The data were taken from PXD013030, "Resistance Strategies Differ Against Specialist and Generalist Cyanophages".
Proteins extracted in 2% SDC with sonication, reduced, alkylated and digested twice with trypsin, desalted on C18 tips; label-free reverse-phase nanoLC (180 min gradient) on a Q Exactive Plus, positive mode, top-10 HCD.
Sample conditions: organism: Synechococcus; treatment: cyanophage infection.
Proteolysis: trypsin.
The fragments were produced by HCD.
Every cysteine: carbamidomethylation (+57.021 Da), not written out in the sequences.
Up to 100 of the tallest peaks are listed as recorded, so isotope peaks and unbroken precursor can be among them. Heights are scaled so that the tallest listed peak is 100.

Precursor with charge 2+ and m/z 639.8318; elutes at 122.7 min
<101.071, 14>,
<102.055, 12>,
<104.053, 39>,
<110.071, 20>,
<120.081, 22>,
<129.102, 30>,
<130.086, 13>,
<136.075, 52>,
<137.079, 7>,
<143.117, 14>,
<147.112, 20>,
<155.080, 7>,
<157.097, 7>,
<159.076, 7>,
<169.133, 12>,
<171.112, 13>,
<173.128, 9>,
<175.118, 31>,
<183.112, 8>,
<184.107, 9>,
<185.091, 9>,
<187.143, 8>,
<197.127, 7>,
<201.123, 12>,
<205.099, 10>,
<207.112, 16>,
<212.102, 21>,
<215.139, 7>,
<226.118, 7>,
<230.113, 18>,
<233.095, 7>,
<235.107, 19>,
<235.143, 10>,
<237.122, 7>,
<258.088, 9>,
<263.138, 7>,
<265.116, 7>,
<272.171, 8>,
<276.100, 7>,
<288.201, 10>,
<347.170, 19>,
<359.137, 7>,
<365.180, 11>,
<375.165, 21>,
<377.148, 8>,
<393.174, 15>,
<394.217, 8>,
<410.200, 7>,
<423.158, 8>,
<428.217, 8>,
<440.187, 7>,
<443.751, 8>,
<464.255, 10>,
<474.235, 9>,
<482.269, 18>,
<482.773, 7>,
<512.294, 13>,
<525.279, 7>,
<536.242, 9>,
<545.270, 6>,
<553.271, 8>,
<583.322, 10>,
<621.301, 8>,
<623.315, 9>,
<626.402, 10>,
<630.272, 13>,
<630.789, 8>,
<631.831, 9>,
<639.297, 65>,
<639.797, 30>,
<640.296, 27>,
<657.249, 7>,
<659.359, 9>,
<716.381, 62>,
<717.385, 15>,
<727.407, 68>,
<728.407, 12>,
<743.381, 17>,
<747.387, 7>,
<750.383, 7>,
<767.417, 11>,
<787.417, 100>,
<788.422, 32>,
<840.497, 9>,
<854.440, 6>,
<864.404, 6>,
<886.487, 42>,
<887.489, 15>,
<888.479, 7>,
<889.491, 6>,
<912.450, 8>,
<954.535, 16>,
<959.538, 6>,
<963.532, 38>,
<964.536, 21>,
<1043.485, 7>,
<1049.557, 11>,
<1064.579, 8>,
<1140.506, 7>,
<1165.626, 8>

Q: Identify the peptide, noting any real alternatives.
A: AGTYVAGFSHLR (99%)

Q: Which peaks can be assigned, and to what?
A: 101.071 a2+ | 110.071 immonium H | 120.081 immonium F | 136.075 immonium Y | 137.079 immonium Y isotope | 175.118 y1+ | 212.102 b3-H2O+ | 230.113 b3+ | 288.201 y2+ | 365.180 a4+ | 375.165 b4-H2O+ | 393.174 b4+ | 394.217 y7++ | 443.751 y8++ | 474.235 b5-H2O+ | 512.294 y4+ | 525.279 y9++ | 545.270 b6-H2O+ | 659.359 y5+ | 716.381 y6+ | 717.385 y6+ isotope | 787.417 y7+ | 788.422 y7+ isotope | 886.487 y8+ | 887.489 y8+ isotope | 1049.557 y9+

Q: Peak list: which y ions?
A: y1, y2, y4, y5, y6, y7, y8 and y9.

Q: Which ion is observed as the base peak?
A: m/z 787.417 corresponds to y7+, i.e. the last 7 residues (AGFSHLR), charge 1+.

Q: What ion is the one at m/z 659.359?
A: For m/z 659.359, the assignment is y5+: the last 5 residues (FSHLR), charge 1+.